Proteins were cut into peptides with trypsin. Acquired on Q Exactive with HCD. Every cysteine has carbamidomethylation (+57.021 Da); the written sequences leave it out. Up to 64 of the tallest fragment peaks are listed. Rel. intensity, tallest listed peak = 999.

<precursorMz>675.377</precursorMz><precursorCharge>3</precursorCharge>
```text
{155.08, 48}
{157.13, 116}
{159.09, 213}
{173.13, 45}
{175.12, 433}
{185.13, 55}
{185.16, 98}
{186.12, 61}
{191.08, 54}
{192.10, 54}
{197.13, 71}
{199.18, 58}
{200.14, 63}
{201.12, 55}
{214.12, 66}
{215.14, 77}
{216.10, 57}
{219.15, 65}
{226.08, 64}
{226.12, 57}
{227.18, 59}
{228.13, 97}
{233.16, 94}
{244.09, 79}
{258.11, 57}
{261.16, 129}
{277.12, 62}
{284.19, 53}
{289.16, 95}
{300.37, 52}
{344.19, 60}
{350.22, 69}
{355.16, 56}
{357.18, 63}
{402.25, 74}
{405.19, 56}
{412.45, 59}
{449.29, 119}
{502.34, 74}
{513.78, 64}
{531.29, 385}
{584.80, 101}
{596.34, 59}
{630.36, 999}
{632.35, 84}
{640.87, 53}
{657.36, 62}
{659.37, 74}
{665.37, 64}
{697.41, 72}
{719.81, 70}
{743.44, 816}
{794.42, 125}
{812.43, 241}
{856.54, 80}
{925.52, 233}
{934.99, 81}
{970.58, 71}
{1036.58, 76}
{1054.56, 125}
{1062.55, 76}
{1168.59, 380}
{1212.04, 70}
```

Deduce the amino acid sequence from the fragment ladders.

The precursor has m/z 675.377 and charge 3+, which gives a neutral mass of 2023.109 Da.

y series from the C-terminal end, starting value H2O + H+ (19.018):
y1 175.12: +156.10 = R
y2 289.16: +114.04 = N
y3 402.25: +113.09 = L/I
y4 531.29: +129.04 = E
y5 630.36: +99.07 = V
y6 743.44: +113.08 = L/I
y7 856.54: +113.10 = L/I
y8 970.58: +114.04 = N
Delta mass, final y ion to intact peptide (MH+): 1053.54 = a gap, not read here

Reading from the N-terminal end, the b series starts at a proton (1.007):
b(n) 350.22: +349.21 = a gap, not read here
b(n) 449.29: +99.07 = V
b(n) 596.34: +147.05 = F
b(n) 812.43: +216.09 = a gap that may be D + T, or E + S (this step gives no order)
b(n) 925.52: +113.09 = L/I
b(n) 1054.56: +129.04 = E
b(n) 1168.59: +114.03 = N

What the steps support is (349.21 Da)VF(216.09 Da)LENLLVELNR; they leave the rest open. Each L may be isoleucine.

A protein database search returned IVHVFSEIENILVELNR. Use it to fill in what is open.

349.21 = IVH (calculated 349.211)
216.09 = SE (calculated 216.075)
Whole peptide: calculated 2023.110 Da, measured 2023.109.

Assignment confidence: secure
Fragment matches: 175.12 -> y1, 185.16 -> a2, 199.18 -> internal IL-CO, 200.14 -> internal NI-CO, 216.10 -> internal EN-CO, 226.08 -> internal EN-H2O, 227.18 -> internal IL, 228.13 -> internal NI, 244.09 -> internal EN, 289.16 -> y2, 350.22 -> b3, 357.18 -> internal IEN, 402.25 -> y3, 449.29 -> b4, 531.29 -> y4, 584.80 -> b10²⁺, 596.34 -> b5, 630.36 -> y5, 665.37 -> b6-H2O, 743.44 -> y6, 794.42 -> b7-H2O, 812.43 -> b7, 856.54 -> y7, 925.52 -> b8, 970.58 -> y8, 1054.56 -> b9, 1168.59 -> b10